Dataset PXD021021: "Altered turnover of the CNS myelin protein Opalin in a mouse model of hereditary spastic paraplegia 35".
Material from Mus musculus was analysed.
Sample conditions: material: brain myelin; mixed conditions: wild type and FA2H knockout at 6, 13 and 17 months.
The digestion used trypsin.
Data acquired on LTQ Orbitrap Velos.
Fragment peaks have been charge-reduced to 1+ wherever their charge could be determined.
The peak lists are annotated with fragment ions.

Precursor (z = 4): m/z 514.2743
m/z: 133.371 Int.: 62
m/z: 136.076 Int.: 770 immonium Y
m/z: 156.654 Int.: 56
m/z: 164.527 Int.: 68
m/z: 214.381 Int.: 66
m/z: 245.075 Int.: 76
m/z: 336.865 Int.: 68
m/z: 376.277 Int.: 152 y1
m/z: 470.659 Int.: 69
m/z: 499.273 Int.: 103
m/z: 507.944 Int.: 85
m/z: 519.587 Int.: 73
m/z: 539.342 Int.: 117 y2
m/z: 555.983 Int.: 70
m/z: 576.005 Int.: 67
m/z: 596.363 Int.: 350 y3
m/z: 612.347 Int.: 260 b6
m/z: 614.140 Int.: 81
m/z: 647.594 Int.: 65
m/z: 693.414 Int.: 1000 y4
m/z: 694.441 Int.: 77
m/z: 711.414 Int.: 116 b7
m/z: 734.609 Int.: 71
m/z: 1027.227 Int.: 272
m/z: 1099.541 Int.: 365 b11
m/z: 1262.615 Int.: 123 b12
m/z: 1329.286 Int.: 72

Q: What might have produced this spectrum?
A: AGRVDLVDESGYVPGYK[TMT6plex]
Confidence: 0.99

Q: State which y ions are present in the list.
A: y1, y2, y3 and y4.

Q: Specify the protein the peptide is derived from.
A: Tubulin polymerization-promoting protein (Tppp, Q7TQD2), residues 189 to 205.

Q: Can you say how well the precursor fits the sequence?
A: Compared with the calculated m/z (514.2744), the error amounts to -0.1 ppm.

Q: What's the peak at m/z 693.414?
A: The signal at m/z 693.414 is annotated y4: the last 4 residues (PGYK), charge 1+.